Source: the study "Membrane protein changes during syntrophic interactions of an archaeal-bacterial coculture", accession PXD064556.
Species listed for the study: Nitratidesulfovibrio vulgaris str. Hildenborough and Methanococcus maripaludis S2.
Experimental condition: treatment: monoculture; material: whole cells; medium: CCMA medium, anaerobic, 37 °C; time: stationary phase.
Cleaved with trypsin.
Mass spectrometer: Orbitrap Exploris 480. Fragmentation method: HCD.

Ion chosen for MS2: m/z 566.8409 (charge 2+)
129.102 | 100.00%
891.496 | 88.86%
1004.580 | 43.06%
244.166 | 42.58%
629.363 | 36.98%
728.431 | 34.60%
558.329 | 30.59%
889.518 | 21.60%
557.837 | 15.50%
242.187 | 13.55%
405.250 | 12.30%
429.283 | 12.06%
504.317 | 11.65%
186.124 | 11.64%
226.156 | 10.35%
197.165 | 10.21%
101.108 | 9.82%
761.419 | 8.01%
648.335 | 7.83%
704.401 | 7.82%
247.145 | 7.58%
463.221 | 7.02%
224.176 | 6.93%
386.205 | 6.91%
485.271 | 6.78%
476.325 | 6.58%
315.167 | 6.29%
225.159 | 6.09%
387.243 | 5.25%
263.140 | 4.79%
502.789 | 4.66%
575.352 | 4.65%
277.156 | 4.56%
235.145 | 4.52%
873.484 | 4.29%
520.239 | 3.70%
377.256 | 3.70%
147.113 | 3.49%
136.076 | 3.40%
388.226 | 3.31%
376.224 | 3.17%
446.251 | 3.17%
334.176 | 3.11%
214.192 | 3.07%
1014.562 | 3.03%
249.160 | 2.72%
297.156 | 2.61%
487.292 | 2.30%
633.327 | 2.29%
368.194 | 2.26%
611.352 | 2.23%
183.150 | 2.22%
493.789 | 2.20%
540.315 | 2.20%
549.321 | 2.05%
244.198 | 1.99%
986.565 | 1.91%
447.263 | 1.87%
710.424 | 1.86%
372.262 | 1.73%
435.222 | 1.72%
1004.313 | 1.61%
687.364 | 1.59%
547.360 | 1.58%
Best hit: KLYVAEGKPK
Probability correct: 0.99
Calculated monoisotopic mass: 1131.6652 Da | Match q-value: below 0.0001 | Measured neutral mass: 1131.667 Da | Order not shown by the fragments: none
Fragment ions: y1-18 = 129.102; y8 = 891.496; y9 = 1004.580; y2 = 244.166; y6 = 629.363; y7 = 728.431; y5 = 558.329; b8 = 889.518; prec-18^2 = 557.837; b2 = 242.187; b3 = 405.250; y4 = 429.283; b4 = 504.317; GK internal = 186.124; y2-18 = 226.156; a1 = 101.108; b7 = 761.419; b6 = 704.401; YVAE internal = 463.221; b2-18 = 224.176; AEGK internal = 386.205; b9-17^2 = 485.271; a4 = 476.325; EGK internal = 315.167; b2-17 = 225.159; b3-18 = 387.243; YV internal = 263.140; y9^2 = 502.789; b5 = 575.352; LY internal = 277.156; YV-28 internal = 235.145; y8-18 = 873.484; a3 = 377.256; y1 = 147.113; Y immonium = 136.076; b3-17 = 388.226; LYV internal = 376.224; y8^2 = 446.251; YVA internal = 334.176; a2 = 214.192; LY-28 internal = 249.160; EGK-18 internal = 297.156; b4-17 = 487.292; y6-18 = 611.352; b9^2 = 493.789; y5-18 = 540.315; b9 = 986.565; LYVA internal = 447.263; y7-18 = 710.424; y3 = 372.262; a5 = 547.360